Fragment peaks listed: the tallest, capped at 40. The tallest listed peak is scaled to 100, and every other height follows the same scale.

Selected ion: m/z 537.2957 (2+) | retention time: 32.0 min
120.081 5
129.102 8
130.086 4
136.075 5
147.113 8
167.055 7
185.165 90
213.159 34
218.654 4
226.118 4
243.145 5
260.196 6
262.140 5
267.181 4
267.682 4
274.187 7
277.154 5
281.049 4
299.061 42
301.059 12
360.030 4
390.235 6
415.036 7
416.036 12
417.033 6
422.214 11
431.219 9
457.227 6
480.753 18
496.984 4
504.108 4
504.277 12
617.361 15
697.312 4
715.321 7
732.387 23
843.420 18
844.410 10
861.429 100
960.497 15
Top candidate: LVEDINKDK
Estimated probability: 0.99
PTMs: none | Molecular formula: C46H80N12O17 | Calculated mass: 1072.5764 Da | Share of listed intensity explained: 72% | Protein match: Zinc transporter ZIP10 (SLC39A10, Q9ULF5) | Species: Homo sapiens | Measured neutral mass: 1072.577 Da | Order not shown by the fragments: none
Explained peaks: 147.11 -> y1 +K, 262.14 -> y2 +D, 390.24 -> y3 +K, 504.28 -> y4 +N, 617.36 -> y5 +I, 732.39 -> y6 +D, 861.43 -> y7 +E, 431.22 -> y7++, 960.50 -> y8 +V, 480.75 -> y8++, 213.16 -> b2 +LV, 457.23 -> b4 +ED, 129.10 -> y1-H2O, 130.09 -> y1-NH3, 843.42 -> y7-H2O, 844.41 -> y7-NH3, 422.21 -> y7-H2O++, 185.17 -> a2, 243.15 -> internal NK

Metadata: Species: Homo sapiens. Fragmentation used: HCD.